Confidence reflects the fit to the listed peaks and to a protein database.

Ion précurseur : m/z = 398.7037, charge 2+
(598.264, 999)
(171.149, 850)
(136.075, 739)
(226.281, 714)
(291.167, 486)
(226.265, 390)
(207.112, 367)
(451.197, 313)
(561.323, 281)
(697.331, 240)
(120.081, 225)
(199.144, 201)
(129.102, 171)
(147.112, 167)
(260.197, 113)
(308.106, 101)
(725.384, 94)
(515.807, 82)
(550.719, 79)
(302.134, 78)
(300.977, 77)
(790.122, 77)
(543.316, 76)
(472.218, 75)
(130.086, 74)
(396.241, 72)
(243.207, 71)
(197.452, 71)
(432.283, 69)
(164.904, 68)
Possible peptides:
  VVFC[Carbamidomethyl]SGK: 99%
Mods: carbamidomethylation on C4
Elemental formula: C35H57N9O10S
Precursor mass error: -2.6 ppm
Matched intensity: 52%
Cleavages seen: 5 of 6
Source protein: 2-oxoglutarate dehydrogenase, mitochondrial (CHLRE_12g537200v5, A0A2K3D581)
Protein positions: 916-922
Taxon: Chlamydomonas reinhardtii
Neutral mass: 795.393 Da
Residues the ladder does not order: S5-G6
Matched peaks: 598.264 y5 | 171.149 a2 | 291.167 y3 | 451.197 y4 | 697.331 y6 | 120.081 immonium F | 199.144 b2 | 129.102 y1-H2O | 147.112 y1 | 308.106 FC[Carbamidomethyl] internal | 130.086 y1-NH3

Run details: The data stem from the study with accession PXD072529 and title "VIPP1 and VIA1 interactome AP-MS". The study covers Synechocystis sp. PCC 6803 and Chlamydomonas reinhardtii. Digitonin lysis, anti-VIPP1 (Protein A Dynabeads) or anti-FLAG M2 immunoprecipitation, SDS-PAGE, in-gel reduction, alkylation and trypsin digestion; nano-LC C18 with Orbitrap Exploris 480 FAIMS DDA or Orbitrap Astral DIA. Sample conditions: extract: co-immunoprecipitation eluate, in-gel trypsin digest. Peptides were generated by digestion with trypsin. For these spectra the fragmentation method was HCD.